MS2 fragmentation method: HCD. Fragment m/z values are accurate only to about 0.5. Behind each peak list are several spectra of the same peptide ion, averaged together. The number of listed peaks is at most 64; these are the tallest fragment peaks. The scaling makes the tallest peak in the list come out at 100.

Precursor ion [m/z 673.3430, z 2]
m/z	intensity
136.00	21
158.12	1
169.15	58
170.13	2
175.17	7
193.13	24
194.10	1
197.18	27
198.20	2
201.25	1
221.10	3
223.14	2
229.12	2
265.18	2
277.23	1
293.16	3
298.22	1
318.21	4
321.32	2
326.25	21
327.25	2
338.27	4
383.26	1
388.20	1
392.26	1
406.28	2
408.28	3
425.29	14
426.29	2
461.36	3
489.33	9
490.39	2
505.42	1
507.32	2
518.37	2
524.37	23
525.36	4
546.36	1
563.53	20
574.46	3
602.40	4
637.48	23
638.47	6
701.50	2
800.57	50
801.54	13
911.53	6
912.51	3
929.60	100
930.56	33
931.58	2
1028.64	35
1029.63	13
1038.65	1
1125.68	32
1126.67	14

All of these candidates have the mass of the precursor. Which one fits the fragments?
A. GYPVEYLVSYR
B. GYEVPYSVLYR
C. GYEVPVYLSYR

Best fit: A

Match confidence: 99%
Fragment annotation: imm. Y (136.00) | y(1) (175.17) | a(2) (193.13) | b(2) (221.10) | b(3) (318.21) | y(2) (338.27) | y(3)-NH3 (408.28) | y(3) (425.29) | y(3)+i (426.29) | a(5) (518.37) | y(4) (524.37) | y(4)+i (525.36) | b(5) (546.36) | y(9)^2 (563.53) | y(5) (637.48) | y(5)+i (638.47) | y(6) (800.57) | y(6)+i (801.54) | y(7)-H2O (911.53) | y(7) (929.60) | y(7)+i (930.56) | y(8) (1028.64) | y(8)+i (1029.63) | y(9) (1125.68) | y(9)+i (1126.67)